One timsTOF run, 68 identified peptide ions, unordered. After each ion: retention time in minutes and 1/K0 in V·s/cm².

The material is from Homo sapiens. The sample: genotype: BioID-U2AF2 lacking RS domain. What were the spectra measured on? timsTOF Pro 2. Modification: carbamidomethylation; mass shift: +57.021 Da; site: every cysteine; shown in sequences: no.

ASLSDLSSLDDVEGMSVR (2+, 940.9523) RT 81.8 min; 1/K0 = 1.166
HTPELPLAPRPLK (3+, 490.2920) RT 53.0 min; 1/K0 = 0.852
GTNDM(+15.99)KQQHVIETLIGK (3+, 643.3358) RT 52.6 min; 1/K0 = 0.887
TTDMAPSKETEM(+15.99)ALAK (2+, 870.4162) RT 39.7 min; 1/K0 = 1.145
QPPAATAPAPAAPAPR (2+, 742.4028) RT 40.7 min; 1/K0 = 1.119
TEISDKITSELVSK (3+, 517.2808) RT 59.9 min; 1/K0 = 0.865
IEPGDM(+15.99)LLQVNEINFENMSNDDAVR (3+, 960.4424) RT 89.8 min; 1/K0 = 1.028
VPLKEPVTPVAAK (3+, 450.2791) RT 44.5 min; 1/K0 = 0.864
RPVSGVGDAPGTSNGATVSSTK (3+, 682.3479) RT 32.8 min; 1/K0 = 0.891
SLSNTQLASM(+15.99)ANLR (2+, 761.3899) RT 51.9 min; 1/K0 = 1.045
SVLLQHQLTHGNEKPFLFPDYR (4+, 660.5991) RT 67.2 min; 1/K0 = 0.972
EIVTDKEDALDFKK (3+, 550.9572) RT 47.8 min; 1/K0 = 0.854
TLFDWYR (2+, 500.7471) RT 75.8 min; 1/K0 = 0.868
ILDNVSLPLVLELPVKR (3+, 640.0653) RT 95.5 min; 1/K0 = 0.961
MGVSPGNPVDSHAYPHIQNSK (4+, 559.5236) RT 49.1 min; 1/K0 = 0.905
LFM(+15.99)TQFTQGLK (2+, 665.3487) RT 65.6 min; 1/K0 = 0.994
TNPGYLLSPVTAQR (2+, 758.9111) RT 64.0 min; 1/K0 = 1.059
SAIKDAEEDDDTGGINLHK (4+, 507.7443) RT 41.4 min; 1/K0 = 0.827
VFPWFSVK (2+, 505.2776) RT 81.6 min; 1/K0 = 0.848
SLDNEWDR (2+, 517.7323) RT 43.0 min; 1/K0 = 0.869
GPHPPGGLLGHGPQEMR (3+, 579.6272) RT 43.8 min; 1/K0 = 0.930
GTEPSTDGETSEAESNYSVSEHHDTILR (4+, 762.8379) RT 49.6 min; 1/K0 = 0.989
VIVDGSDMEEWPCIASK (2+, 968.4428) RT 77.4 min; 1/K0 = 1.157
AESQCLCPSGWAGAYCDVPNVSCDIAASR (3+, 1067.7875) RT 81.0 min; 1/K0 = 1.068
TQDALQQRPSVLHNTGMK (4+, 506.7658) RT 41.1 min; 1/K0 = 0.866
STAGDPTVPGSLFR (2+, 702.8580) RT 64.2 min; 1/K0 = 0.995
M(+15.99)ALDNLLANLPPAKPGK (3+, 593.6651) RT 74.8 min; 1/K0 = 0.877
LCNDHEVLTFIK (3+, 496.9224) RT 60.8 min; 1/K0 = 0.876
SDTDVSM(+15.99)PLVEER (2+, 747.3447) RT 47.5 min; 1/K0 = 1.018
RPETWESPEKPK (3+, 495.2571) RT 26.8 min; 1/K0 = 0.838
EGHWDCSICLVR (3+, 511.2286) RT 58.5 min; 1/K0 = 0.794
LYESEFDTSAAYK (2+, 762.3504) RT 57.4 min; 1/K0 = 1.042
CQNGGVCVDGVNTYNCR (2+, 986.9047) RT 46.8 min; 1/K0 = 1.127
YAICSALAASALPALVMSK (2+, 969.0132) RT 95.1 min; 1/K0 = 1.209
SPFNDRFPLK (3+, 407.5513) RT 55.8 min; 1/K0 = 0.757
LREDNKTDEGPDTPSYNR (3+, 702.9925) RT 28.2 min; 1/K0 = 0.893
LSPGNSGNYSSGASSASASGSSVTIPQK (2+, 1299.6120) RT 50.8 min; 1/K0 = 1.289
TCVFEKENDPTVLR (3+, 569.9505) RT 51.6 min; 1/K0 = 0.882
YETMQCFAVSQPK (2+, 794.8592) RT 57.0 min; 1/K0 = 1.051
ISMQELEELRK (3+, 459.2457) RT 59.6 min; 1/K0 = 0.764
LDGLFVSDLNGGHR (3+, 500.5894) RT 64.5 min; 1/K0 = 0.814
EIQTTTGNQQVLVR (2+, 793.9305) RT 46.9 min; 1/K0 = 1.045
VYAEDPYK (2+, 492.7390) RT 35.9 min; 1/K0 = 0.872
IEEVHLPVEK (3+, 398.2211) RT 50.9 min; 1/K0 = 0.756
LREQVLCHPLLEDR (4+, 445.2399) RT 51.5 min; 1/K0 = 0.831
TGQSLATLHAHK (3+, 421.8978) RT 28.2 min; 1/K0 = 0.737
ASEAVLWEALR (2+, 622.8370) RT 76.1 min; 1/K0 = 0.978
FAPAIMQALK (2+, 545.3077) RT 70.9 min; 1/K0 = 0.900
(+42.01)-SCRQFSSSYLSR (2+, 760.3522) RT 51.6 min; 1/K0 = 1.056
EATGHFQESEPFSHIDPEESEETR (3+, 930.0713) RT 57.3 min; 1/K0 = 1.018
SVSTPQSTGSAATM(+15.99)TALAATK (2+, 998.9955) RT 52.4 min; 1/K0 = 1.197
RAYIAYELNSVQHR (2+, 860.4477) RT 46.4 min; 1/K0 = 1.147
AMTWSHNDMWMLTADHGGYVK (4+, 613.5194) RT 72.1 min; 1/K0 = 0.898
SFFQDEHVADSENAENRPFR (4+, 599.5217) RT 55.8 min; 1/K0 = 0.924
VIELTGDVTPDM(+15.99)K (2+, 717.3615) RT 57.4 min; 1/K0 = 1.008
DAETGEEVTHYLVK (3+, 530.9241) RT 57.7 min; 1/K0 = 0.853
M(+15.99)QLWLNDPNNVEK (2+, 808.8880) RT 60.0 min; 1/K0 = 1.069
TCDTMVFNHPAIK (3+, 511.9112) RT 51.3 min; 1/K0 = 0.828
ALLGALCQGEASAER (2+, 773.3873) RT 60.5 min; 1/K0 = 1.059
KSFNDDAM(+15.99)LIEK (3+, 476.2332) RT 43.8 min; 1/K0 = 0.773
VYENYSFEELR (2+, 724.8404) RT 62.5 min; 1/K0 = 1.036
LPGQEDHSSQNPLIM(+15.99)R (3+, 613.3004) RT 45.0 min; 1/K0 = 0.860
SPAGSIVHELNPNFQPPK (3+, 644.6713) RT 66.0 min; 1/K0 = 0.938
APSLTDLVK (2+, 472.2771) RT 62.5 min; 1/K0 = 0.828
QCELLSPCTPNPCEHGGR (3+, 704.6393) RT 49.4 min; 1/K0 = 0.918
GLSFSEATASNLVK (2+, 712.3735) RT 67.4 min; 1/K0 = 1.015
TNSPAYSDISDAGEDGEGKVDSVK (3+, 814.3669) RT 52.4 min; 1/K0 = 1.058
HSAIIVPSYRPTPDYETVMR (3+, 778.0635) RT 63.9 min; 1/K0 = 0.958